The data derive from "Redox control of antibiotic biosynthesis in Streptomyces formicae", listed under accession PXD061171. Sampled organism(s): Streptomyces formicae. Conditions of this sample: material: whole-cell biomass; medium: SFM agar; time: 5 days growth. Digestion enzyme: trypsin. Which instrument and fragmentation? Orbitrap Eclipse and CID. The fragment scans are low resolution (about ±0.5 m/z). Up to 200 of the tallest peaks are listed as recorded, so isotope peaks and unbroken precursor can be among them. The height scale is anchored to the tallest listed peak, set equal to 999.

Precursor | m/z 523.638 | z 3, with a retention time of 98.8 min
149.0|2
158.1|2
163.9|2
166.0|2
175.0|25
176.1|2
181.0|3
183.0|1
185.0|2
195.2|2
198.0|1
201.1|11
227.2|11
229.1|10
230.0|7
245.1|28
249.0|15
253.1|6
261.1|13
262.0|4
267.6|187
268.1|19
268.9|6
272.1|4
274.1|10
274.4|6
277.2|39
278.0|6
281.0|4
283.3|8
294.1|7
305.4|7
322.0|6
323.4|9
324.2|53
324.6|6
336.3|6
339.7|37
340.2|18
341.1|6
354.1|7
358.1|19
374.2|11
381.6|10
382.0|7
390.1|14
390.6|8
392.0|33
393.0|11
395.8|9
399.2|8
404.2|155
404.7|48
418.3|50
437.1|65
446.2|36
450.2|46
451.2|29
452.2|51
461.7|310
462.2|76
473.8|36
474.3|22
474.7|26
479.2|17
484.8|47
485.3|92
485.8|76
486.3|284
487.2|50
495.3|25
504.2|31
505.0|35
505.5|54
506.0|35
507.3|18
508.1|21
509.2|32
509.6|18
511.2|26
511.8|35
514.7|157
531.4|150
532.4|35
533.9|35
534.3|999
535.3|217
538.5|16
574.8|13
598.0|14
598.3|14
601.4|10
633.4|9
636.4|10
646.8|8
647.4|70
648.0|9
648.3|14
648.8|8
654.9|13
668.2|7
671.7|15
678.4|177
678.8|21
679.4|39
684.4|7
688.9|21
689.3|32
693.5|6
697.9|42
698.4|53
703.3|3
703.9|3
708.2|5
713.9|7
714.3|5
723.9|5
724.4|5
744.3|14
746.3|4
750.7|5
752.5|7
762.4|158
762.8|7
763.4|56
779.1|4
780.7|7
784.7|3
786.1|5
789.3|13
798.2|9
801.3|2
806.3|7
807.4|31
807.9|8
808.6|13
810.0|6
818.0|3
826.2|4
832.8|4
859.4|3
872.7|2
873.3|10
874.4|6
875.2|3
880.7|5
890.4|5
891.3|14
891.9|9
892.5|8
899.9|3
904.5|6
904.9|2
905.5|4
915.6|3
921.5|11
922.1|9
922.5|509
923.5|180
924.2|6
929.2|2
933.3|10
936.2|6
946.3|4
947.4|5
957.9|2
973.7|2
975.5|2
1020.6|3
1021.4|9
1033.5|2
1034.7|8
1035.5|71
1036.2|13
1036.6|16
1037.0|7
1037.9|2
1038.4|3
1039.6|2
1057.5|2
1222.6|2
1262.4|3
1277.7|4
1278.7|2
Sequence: (tmtpro)-LLFEDLPYVR
Match probability: 99%
Molecular formula: C69[13C]7H118N14[15N]2O19 | Share of listed intensity explained: 56% | Backbone bonds with an ion: 7 of 9 | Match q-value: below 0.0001 | Source protein: Nitrilotriacetate monooxygenase component B (KY5_3685, A0A291QB63) | Organism: Streptomyces formicae | Residues whose order the peaks leave open: P7-V9
Annotation: 175.0 -> y1, 267.6 -> y4^2, 324.2 -> y5^2, 404.2 -> b4^2, 418.3 -> b1, 446.2 -> y7^2, 461.7 -> b5^2, 531.4 -> b2, 532.4 -> b2 13C, 534.3 -> y4, 535.3 -> y4 13C, 647.4 -> y5, 678.4 -> b3, 688.9 -> b9-H2O^2, 697.9 -> b9^2, 762.4 -> y6, 807.4 -> b4, 922.5 -> b5, 923.5 -> b5 13C, 1035.5 -> b6